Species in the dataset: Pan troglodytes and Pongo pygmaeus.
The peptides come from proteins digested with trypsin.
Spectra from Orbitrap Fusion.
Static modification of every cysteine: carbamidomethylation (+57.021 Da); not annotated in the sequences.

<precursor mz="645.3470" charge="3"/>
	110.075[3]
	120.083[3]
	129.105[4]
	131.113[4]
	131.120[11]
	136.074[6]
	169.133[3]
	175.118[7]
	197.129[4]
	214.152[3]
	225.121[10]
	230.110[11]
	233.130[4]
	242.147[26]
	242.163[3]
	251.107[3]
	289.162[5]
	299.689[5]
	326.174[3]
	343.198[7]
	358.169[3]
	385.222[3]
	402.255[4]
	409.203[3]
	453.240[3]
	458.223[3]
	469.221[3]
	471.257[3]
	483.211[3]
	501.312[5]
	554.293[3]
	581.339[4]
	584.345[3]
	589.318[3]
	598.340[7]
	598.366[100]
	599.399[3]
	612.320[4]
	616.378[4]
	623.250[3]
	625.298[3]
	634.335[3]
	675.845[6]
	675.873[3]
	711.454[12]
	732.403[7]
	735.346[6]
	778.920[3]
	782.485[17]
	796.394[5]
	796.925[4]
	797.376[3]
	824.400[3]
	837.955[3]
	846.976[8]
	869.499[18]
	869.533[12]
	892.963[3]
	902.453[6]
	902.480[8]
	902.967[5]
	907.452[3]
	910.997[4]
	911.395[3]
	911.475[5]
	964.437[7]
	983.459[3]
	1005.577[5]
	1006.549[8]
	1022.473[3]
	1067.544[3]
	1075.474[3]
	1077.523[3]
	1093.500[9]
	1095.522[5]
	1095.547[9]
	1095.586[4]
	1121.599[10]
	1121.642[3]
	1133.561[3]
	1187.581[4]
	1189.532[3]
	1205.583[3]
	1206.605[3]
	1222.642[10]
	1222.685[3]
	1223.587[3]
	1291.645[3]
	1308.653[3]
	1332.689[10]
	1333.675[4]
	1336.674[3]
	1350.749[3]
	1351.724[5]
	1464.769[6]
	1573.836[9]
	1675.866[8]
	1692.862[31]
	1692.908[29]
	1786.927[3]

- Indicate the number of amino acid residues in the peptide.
  Peptide length = 17 residues.

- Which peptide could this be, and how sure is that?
  IQTQLQTDHSAIPVINR
Estimated probability: 0.99

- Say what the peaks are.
  - 175.12: y1
- 289.16: y2
- 501.31: y4
- 598.37: y5
- 299.69: y5 2+
- 711.45: y6
- 782.49: y7
- 869.53: y8
- 1121.60: y10
- 1222.64: y11
- 675.87: y12 2+
- 732.40: y13 2+
- 1692.91: y15
- 911.00: y16 2+
- 242.15: b2
- 343.20: b3
- 471.26: b4
- 584.35: b5
- 1223.59: b11
- 1336.67: b12
- 385.22: y3-NH3
- 581.34: y5-NH3
- 1332.69: y12-H2O
- 1333.68: y12-NH3
- 1573.84: y14-H2O
- 1675.87: y15-NH3
- 837.96: y15-H2O 2+
- 902.48: y16-NH3 2+
- 225.12: b2-NH3
- 326.17: b3-NH3
- 453.24: b4-H2O
- 1205.58: b11-H2O
- 214.15: a2
- 169.13: internal PV-CO
- 197.13: internal PV
- 358.17: internal QTQ
- 458.22: internal LQTD

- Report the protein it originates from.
  Aminopeptidase (ANPEP, H2QA26, Pan troglodytes), residues 642 to 658.

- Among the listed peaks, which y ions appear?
  y1, y2, y4, y5, y6, y7, y8, y10, y11, y12, y13, y15 and y16.

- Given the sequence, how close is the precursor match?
  Against the calculated m/z of 645.3533, the error is -9.8 ppm.